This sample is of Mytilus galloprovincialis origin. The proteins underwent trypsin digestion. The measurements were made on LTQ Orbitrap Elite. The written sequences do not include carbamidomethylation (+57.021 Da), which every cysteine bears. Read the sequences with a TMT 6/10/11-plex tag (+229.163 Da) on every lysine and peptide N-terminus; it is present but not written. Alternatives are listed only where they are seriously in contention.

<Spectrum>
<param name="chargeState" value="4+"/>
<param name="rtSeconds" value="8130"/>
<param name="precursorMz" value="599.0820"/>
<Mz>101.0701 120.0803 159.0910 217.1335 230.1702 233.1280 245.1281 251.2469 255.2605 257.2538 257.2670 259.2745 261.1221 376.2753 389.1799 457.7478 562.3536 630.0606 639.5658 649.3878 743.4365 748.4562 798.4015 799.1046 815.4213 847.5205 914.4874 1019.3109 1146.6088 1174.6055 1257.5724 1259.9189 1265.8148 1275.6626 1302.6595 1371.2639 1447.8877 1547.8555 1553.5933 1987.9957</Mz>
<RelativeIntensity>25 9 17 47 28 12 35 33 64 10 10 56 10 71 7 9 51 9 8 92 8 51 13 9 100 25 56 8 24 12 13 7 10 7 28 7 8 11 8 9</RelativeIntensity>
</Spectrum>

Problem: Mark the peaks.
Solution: y1 +K 376.2753, y2 +W 562.3536, y3 +S 649.3878, y4 +V 748.4562, y5 +V 847.5205, b5 815.4213, b6 +V 914.4874, b6 2+ 457.7478, b8 +PY 1174.6055, b9 +Q 1302.6595, b5-NH3 798.4015, a8 1146.6088, int. PF-CO 217.1335, int. PY-CO 233.1280, int. PF 245.1281, int. PY 261.1221, int. PYQ 389.1799, Q immonium 101.0701, F immonium 120.0803, W immonium 159.0910, whole tag 230.1702

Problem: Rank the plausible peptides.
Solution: RGQEDVPYQPFVVSWK (confidence 99%)

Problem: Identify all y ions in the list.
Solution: y1, y2, y3, y4 and y5.